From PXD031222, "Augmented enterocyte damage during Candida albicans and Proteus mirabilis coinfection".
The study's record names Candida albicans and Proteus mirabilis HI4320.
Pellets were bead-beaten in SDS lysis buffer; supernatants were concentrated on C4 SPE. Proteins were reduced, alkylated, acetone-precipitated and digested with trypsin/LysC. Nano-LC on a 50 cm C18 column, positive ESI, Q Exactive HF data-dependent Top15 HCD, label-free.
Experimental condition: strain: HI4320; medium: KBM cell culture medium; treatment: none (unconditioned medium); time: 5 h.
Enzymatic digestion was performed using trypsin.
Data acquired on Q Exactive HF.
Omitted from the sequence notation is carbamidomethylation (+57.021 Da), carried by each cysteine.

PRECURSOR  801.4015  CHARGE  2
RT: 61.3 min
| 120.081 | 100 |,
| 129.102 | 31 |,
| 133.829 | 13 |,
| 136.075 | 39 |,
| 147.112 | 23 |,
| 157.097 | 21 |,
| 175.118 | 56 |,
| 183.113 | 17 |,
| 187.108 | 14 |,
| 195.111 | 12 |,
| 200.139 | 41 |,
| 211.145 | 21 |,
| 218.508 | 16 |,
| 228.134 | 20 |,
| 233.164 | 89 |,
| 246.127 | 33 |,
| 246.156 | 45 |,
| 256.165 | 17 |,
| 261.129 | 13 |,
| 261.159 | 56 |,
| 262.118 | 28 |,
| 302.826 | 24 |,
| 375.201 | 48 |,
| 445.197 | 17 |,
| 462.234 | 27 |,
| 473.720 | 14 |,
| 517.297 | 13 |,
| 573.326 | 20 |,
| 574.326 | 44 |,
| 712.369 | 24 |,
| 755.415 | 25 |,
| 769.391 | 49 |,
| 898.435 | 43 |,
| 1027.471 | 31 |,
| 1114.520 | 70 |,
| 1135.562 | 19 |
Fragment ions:
y1 175.118
y2 246.156
y4 462.234
y6 712.369
y7 769.391
y8 898.435
y10 1114.520
b2 261.159
b3 375.201
b9 1027.471
a2 233.164
internal NL-CO 200.139
internal NL 228.134
internal FN 262.118
F immonium 120.081
Suggested sequence: LFNLSEEGHLSEAR, 0.99
Mods: none; Precursor error: +2.4 ppm; Cleavages seen: 10 of 13; Protein match: 6-phosphogluconolactonase (pgl, B4ESU1); Position in protein: 153-166; Observed mass: 1600.788 Da; Residues whose order the peaks leave open: L1-F2, S5-E6, S11-E12